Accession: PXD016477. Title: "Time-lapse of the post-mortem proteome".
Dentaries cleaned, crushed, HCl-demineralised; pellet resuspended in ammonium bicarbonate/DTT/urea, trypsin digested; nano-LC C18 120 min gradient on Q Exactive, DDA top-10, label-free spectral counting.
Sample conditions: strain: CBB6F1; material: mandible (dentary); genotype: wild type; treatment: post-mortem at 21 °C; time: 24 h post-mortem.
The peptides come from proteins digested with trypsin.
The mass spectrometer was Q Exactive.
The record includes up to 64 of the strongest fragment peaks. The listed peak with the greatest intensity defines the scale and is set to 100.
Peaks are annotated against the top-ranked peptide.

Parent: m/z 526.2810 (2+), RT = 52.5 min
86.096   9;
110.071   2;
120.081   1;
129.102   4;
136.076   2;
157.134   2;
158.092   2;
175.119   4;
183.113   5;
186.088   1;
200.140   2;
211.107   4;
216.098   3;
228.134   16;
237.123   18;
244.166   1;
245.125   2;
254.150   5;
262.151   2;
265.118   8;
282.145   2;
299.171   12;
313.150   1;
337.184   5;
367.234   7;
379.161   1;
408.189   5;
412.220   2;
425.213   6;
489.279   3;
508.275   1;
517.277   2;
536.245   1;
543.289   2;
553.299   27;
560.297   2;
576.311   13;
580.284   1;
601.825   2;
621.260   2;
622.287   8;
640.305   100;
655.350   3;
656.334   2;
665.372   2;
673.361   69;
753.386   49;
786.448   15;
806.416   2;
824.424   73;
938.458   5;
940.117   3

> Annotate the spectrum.
175.119 -> y1 +R; 262.151 -> y2 +S; 425.213 -> y3 +Y; 640.305 -> y5 +SQ; 753.386 -> y6 +L; 824.424 -> y7 +A; 228.134 -> b2 +LN; 299.171 -> b3 +A; 158.092 -> y1-NH3; 245.125 -> y2-NH3; 408.189 -> y3-NH3; 536.245 -> y4-NH3; 806.416 -> y7-H2O; 211.107 -> b2-NH3; 282.145 -> b3-NH3; 200.140 -> a2; 517.277 -> prec-H2O²⁺; 186.088 -> internal NA; 216.098 -> internal SQ; 379.161 -> internal SQY; 86.096 -> imm. L/I; 136.076 -> imm. Y

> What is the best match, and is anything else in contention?
1. LNALSQYSR (0.99)

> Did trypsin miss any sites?
There are none.

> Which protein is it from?
Ameloblastin (Ambn, O55189), residues 61 to 69.